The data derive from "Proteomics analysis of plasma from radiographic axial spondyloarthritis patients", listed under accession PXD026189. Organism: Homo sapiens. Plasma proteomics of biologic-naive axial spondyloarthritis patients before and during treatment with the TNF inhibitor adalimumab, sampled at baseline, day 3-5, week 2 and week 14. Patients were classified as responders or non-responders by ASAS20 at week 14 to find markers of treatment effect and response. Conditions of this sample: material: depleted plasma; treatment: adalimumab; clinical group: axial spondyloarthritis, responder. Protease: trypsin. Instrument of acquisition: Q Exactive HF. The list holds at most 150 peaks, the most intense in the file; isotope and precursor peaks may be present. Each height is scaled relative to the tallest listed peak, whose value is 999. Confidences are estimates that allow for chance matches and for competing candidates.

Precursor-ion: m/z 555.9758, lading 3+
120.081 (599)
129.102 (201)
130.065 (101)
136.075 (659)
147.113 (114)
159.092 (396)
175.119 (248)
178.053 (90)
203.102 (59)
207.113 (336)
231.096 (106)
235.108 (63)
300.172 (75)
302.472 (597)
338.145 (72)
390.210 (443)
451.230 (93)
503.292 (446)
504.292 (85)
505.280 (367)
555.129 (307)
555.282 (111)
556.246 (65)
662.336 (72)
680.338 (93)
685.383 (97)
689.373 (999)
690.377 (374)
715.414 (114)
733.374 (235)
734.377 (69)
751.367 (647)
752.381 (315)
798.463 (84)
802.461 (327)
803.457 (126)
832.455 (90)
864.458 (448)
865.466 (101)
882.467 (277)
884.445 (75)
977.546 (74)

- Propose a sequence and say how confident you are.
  {"EAHITQALIWLSQR": "99%"}

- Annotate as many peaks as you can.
  159.09 immonium W, 175.12 y1, 300.17 internal IW, 338.15 b3, 390.21 y3, 451.23 b4, 503.29 y4, 504.29 y4 iso1, 662.34 b6-H2O, 680.34 b6, 689.37 y5, 690.38 y5 iso1, 733.37 b7-H2O, 734.38 b7-H2O iso1, 751.37 b7, 802.46 y6, 864.46 b8, 865.47 b8 iso1, 977.55 b9